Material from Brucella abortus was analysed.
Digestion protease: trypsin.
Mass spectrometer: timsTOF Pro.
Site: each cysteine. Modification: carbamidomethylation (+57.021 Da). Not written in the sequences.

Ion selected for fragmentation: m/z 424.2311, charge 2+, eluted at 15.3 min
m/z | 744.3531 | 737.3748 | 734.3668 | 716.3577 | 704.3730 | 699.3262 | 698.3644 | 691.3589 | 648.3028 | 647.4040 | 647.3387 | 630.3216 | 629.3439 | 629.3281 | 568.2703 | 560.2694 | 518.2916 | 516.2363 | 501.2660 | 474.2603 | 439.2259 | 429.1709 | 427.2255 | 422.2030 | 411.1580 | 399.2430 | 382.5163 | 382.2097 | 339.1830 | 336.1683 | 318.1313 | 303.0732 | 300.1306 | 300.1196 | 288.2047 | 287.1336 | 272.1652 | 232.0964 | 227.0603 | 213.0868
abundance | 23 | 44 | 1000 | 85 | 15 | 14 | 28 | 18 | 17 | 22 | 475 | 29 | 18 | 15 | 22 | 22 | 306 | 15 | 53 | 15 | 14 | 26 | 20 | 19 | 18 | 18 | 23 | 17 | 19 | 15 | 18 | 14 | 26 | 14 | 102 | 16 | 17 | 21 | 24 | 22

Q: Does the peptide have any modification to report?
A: No, none.

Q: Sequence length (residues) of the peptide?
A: It has 7 residues.

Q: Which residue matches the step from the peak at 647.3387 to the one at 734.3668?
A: The step is 87.0281; serine (S) has residue mass 87.0320 and matches it.

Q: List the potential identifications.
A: ISETELR (0.85) or ISETEIR (0.10)

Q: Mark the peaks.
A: 288.2047 y2 +LR, 518.2916 y4 +TE, 647.3387 y5 +E, 734.3668 y6 +S, 501.2660 y4-NH3, 629.3281 y5-H2O, 630.3216 y5-NH3, 716.3577 y6-H2O, 300.1196 internal SET-H2O, 318.1313 internal SET

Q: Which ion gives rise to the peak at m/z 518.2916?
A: Ion y4 is the peak at m/z 518.2916: the last 4 residues (TELR), charge 1+.

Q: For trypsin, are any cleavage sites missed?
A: Count: 0.